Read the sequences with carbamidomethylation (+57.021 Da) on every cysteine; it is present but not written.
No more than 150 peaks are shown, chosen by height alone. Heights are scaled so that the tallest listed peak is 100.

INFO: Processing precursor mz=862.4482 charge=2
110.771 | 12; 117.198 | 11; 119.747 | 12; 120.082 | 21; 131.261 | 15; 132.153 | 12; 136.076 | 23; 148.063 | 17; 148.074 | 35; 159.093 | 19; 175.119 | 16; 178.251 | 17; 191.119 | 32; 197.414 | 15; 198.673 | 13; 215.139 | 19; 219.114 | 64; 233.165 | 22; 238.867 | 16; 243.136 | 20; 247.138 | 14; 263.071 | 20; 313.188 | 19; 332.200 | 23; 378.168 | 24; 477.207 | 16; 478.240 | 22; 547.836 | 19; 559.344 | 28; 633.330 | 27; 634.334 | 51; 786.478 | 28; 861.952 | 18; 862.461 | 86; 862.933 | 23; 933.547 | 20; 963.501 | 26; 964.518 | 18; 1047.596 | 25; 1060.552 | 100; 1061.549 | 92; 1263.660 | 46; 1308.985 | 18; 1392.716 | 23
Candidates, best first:
* AFLESENFQVDIALK (confident, 99%)
Modified residues: none | Calculated mass: 1722.8829 Da | Precursor mass error: -0.6 ppm | Bonds covered: 7 of 14 | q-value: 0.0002 | Neutral mass: 1722.882 Da | Order taken from the database: A1-F2, S5-E6, Q9-V10, D11-K15
Fragment matches:
* 219.114 = b2
* 1263.660 = y11
* 191.119 = a2
* 786.478 = y7
* 559.344 = y5
* 1047.596 = y9
* 332.200 = b3
* 1392.716 = y12
* 120.082 = immonium F
* 933.547 = y8

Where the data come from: The sample analysed here came from Caenorhabditis elegans. The digest was prepared with trypsin. Spectra were acquired by HCD fragmentation; the instrument was Orbitrap Fusion Lumos.